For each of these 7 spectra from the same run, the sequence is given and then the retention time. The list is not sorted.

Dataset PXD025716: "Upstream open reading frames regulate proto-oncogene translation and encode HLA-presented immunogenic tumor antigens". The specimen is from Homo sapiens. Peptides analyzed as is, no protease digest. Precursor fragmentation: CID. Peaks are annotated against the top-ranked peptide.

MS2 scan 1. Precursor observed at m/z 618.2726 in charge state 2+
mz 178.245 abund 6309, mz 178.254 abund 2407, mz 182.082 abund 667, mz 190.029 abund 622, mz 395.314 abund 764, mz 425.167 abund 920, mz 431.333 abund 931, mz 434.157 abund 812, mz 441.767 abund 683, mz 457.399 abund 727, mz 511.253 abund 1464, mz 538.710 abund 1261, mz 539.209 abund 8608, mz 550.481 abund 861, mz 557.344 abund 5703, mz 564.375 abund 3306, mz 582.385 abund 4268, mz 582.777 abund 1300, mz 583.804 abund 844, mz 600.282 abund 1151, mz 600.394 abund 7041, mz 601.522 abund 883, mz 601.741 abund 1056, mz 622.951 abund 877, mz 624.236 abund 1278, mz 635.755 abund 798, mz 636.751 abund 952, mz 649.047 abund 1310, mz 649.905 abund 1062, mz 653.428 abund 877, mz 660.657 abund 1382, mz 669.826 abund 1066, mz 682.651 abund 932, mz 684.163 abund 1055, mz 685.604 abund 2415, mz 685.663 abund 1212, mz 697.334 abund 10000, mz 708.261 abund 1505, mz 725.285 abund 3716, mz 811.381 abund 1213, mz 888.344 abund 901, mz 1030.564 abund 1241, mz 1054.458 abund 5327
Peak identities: 182.08 y1 | 425.17 y3 | 511.25 b4 | 539.21 y4 | 697.33 b5 | 708.26 y5-NH3 | 725.29 y5 | 811.38 b6 | 888.34 y6 | 1054.46 b8
Best candidate: ALYYWNNEY, 99%
Elution time: 76.7 minutes

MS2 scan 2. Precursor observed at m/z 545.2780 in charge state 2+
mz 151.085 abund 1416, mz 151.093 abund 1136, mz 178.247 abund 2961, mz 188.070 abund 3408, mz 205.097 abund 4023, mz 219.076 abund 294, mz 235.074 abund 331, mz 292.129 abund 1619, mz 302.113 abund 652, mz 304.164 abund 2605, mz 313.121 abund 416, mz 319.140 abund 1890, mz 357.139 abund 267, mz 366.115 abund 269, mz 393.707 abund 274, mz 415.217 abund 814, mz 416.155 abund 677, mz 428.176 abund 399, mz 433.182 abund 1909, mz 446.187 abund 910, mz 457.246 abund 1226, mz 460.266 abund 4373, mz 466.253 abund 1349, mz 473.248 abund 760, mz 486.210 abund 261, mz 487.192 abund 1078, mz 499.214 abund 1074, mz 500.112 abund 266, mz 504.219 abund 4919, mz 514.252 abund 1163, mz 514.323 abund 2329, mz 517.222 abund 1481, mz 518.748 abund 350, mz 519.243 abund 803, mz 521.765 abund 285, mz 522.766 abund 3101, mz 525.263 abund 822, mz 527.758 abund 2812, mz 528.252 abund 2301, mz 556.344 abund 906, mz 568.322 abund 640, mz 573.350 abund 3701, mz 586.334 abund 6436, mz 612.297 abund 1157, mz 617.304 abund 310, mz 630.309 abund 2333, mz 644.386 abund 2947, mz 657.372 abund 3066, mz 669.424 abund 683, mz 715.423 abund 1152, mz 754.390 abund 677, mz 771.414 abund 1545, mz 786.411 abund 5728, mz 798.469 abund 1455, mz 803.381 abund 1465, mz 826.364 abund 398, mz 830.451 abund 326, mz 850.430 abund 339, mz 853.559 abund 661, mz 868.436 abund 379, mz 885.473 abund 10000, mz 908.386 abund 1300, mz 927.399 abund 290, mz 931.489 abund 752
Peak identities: 205.10 y1 | 302.11 y2-NH3 | 319.14 y2 | 416.16 y3-NH3 | 433.18 y3 | 473.25 b4 | 486.21 y4-H2O | 487.19 y4-NH3 | 504.22 y4 | 568.32 b5-H2O | 586.33 b5 | 617.30 y5 | 657.37 b6 | 754.39 b7-NH3 | 771.41 b7 | 803.38 y6 | 868.44 b8-NH3
Best candidate: GTKWIANNW, 99%
Further peaks fit a co-eluting peptide: SATDAAIRVW, 2+, precursor 545.29. Ions: 304.16 y2 | 446.19 b5 | 460.27 y3 | 517.22 b6 | 573.35 y4 | 630.31 b7 | 644.39 y5 | 715.42 y6 | 786.41 b8 | 830.45 y7 | 885.47 b9
Elution time: 56.9 minutes

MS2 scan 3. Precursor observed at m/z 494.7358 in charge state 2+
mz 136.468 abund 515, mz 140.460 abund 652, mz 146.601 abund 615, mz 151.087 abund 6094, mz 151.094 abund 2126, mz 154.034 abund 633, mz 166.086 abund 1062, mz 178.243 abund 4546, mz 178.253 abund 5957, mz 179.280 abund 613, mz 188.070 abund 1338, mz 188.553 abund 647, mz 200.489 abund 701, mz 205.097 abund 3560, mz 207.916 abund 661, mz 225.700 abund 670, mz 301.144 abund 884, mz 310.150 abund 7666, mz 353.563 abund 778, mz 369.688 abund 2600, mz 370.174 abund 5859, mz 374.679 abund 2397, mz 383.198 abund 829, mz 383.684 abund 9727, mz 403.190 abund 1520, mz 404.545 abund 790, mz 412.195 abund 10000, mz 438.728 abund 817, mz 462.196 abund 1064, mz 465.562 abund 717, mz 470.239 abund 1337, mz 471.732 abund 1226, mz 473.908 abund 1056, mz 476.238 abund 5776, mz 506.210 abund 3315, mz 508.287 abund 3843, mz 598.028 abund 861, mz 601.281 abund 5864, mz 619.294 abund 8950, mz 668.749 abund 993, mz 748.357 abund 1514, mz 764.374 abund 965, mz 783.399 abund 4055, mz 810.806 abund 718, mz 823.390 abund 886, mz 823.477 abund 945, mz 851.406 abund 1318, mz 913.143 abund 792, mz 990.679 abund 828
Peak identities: 166.09 y1 | 205.10 y2-H2O | 301.14 b6-H2O++ | 310.15 b6++ | 370.17 y3 | 374.68 b7-H2O++ | 383.68 b7++ | 403.19 b8-H2O++ | 412.20 b8++ | 506.21 b5 | 601.28 b6-H2O | 619.29 b6 | 748.36 b7-H2O | 764.37 y7 | 823.39 b8 | 851.41 y8
Best candidate: HSGSHLFGF, 99%
Elution time: 47.6 minutes

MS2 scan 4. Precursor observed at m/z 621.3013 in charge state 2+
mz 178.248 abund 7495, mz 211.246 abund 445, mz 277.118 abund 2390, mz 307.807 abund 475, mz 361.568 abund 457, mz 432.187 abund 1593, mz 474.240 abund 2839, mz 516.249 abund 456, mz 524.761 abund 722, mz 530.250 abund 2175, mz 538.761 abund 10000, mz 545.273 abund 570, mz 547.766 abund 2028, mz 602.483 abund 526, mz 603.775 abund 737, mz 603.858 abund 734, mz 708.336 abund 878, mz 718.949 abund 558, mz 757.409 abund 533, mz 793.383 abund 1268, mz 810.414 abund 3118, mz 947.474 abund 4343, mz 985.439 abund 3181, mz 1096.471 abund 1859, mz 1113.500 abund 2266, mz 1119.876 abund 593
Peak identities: 277.12 y2-H2O | 432.19 y3 | 474.24 b7++ | 530.25 b8-NH3++ | 538.76 b8++ | 545.27 y4 | 708.34 y5 | 793.38 b6-NH3 | 810.41 b6 | 947.47 b7 | 985.44 y7 | 1096.47 y8-NH3 | 1113.50 y8
Best candidate: KQYNYLHEF, 99%
Elution time: 45.1 minutes

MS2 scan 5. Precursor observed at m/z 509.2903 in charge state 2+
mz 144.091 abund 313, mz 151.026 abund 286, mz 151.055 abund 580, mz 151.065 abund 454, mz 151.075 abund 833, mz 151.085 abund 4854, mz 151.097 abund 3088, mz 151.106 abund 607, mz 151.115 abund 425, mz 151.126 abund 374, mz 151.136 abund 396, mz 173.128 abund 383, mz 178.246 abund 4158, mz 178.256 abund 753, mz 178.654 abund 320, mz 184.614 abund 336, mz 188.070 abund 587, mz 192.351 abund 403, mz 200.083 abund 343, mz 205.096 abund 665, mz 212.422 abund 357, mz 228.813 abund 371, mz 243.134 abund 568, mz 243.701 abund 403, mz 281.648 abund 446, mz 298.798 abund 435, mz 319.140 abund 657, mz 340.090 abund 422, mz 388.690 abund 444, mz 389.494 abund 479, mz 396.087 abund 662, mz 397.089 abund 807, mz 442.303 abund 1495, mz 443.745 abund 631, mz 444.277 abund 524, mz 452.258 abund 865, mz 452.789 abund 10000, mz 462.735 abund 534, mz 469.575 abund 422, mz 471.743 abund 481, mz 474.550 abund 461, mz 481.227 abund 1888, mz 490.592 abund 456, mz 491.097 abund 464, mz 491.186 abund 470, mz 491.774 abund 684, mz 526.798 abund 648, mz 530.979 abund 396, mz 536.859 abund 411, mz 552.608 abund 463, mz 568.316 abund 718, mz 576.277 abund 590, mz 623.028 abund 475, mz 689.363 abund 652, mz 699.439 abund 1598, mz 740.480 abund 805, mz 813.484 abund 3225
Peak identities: 205.10 y1 | 319.14 y2 | 442.30 b4 | 576.28 y5 | 689.36 y6 | 699.44 b7 | 813.48 b8
Best candidate: KTVLGSINW, 99%
Elution time: 65.7 minutes

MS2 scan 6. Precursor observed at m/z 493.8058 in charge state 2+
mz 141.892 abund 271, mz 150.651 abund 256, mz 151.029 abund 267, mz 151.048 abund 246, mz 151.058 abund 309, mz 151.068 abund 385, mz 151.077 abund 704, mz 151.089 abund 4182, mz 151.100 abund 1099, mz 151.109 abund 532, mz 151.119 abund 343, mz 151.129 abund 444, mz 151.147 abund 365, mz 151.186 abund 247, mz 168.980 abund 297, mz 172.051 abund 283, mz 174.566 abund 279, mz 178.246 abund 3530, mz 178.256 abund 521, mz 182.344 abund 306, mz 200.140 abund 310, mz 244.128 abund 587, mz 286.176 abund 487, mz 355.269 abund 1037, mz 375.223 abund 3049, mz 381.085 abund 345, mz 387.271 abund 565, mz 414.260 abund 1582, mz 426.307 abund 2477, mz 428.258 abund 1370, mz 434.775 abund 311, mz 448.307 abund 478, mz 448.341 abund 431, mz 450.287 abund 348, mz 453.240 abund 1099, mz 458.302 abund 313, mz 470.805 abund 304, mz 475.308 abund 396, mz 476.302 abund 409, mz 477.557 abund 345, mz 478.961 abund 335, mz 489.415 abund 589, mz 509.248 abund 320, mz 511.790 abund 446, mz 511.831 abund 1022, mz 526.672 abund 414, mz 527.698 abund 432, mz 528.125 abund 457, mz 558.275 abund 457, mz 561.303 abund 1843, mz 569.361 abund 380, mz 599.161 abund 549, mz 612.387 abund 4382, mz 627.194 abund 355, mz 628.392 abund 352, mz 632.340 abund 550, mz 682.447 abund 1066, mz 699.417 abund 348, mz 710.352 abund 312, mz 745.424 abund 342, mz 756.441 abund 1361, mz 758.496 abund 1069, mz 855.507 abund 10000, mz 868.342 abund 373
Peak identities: 244.13 int SGV | 355.27 b3 | 375.22 y4 | 426.31 b4 | 428.26 b8++ | 561.30 y5 | 612.39 b5 | 632.34 y6 | 699.42 b6 | 745.42 y7 | 756.44 b7 | 855.51 b8
Best candidate: KLLAWSGVL, 99%
Elution time: 77.0 minutes

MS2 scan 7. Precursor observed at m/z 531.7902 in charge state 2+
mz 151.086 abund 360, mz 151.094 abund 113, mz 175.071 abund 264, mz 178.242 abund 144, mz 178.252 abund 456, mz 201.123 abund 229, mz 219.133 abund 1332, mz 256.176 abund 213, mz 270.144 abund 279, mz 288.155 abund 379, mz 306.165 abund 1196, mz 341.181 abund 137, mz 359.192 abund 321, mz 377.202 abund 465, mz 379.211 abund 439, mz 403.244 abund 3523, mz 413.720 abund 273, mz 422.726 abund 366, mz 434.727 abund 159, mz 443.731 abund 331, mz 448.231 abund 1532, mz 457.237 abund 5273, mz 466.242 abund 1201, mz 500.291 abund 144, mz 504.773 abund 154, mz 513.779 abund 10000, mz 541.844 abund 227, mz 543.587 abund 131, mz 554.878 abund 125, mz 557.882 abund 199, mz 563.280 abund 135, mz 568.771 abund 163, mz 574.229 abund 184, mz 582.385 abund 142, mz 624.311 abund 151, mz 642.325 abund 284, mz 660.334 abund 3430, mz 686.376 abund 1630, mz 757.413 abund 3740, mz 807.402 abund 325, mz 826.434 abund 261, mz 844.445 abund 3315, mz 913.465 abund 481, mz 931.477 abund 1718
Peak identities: 175.07 int SS | 201.12 y2-H2O | 219.13 y2 | 256.18 b2 | 288.16 y3-H2O | 306.17 y3 | 359.19 y4-H2O | 377.20 y4 | 379.21 b6++ | 403.24 b3 | 413.72 b7-H2O++ | 422.73 b7++ | 457.24 b8-H2O++ | 466.24 b8++ | 563.28 y5 | 642.33 y6-H2O | 660.33 y6 | 686.38 b5 | 757.41 b6 | 807.40 y7 | 826.43 b7-H2O | 844.45 b7 | 913.47 b8-H2O | 931.48 b8
Best candidate: RVFPWASSL, 99%
Elution time: 73.2 minutes